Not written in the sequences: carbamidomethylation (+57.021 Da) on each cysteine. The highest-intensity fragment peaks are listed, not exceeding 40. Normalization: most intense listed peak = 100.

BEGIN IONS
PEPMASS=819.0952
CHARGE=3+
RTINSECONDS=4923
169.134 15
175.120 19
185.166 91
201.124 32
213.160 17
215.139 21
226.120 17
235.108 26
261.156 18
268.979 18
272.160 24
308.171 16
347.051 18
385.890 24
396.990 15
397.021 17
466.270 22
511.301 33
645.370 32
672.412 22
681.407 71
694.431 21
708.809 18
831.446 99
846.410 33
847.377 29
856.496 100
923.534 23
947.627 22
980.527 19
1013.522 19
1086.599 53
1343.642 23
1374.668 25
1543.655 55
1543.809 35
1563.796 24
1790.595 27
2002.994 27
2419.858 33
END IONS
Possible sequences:
1. IVDDLENITDQLYEIGLHINK, probability 90%
Mods: none
Molecular formula: C109H175N27O37
Bond coverage: 8 of 20
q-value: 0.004
Measured neutral mass: 2454.264 Da
Residues the ladder does not order: I1-V2, D3-I8, D10-L12, E14-I15, G16-L17, H18-I19, N20-K21
Fragment ions:
m/z 185.166: a2
m/z 213.160: b2
m/z 261.156: y2
m/z 308.171: int GLH
m/z 511.301: y4
m/z 681.407: y6
m/z 923.534: y8
m/z 1013.522: b9
m/z 1086.599: y9
m/z 1543.809: y13

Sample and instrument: The sample: organism: Treponema phagedenis; material: cell pellet. Proteolysis was carried out with trypsin. The mass spectrometer used for acquisition was Q Exactive.